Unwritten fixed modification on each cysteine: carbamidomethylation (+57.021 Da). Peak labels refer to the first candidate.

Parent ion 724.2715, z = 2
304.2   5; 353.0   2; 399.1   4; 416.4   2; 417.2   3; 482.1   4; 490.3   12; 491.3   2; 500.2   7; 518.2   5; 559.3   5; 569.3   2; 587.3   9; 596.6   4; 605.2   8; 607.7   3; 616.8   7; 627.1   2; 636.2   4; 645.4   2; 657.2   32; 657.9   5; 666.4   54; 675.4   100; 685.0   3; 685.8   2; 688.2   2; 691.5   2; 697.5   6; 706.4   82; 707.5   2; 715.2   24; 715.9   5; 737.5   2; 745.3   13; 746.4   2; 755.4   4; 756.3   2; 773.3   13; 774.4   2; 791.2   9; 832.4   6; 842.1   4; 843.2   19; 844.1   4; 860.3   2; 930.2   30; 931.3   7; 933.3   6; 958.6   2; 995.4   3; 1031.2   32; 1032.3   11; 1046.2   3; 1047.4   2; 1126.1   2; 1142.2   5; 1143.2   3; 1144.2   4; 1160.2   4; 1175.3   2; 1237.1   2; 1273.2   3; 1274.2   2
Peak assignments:
| m/z | ion |
|---|---|
| 304.2 | y2 |
| 399.1 | b4-H2O |
| 417.2 | b4 |
| 490.3 | y4 |
| 491.3 | y4 13C |
| 500.2 | b5-H2O |
| 518.2 | b5 |
| 559.3 | y5-H3PO4 |
| 587.3 | b6-H2O |
| 605.2 | b6 |
| 645.4 | y10++ |
| 657.2 | y5 |
| 675.4 | parent-H3PO4++ |
| 715.2 | parent-H2O++ |
| 745.3 | y6-H3PO4 |
| 746.4 | y6-H3PO4 13C |
| 773.3 | b7-H2O |
| 774.4 | b7-H2O 13C |
| 791.2 | b7 |
| 832.4 | y7-H3PO4 |
| 843.2 | y6 |
| 844.1 | y6 13C |
| 860.3 | b8-H3PO4 |
| 930.2 | y7 |
| 931.3 | y7 13C |
| 933.3 | y8-H3PO4 |
| 1031.2 | y8 |
| 1032.3 | y8 13C |
| 1046.2 | b10-H3PO4 |
| 1142.2 | y9-H2O |
| 1143.2 | y9-H2O 13C |
| 1144.2 | b10 |
| 1175.3 | b11-H3PO4 |
Candidate: GTEETSWS(ph)GEER 99%
Matched intensity: 64%; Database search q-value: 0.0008; Taxon: Mus musculus; Order taken from the database: G1-T2, G9-E10, E11-R12

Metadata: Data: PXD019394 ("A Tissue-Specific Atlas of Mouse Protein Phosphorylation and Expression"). The sample was obtained from Mus musculus. Sample details: run type: fraction series; material: testis; extract: phosphopeptides, SCX-IMAC enrichment; fraction: 4. Digest: trypsin. Fragment spectra were generated by CID and measured on LTQ Orbitrap. Fragment masses are of low resolution, good to about 0.5 m/z.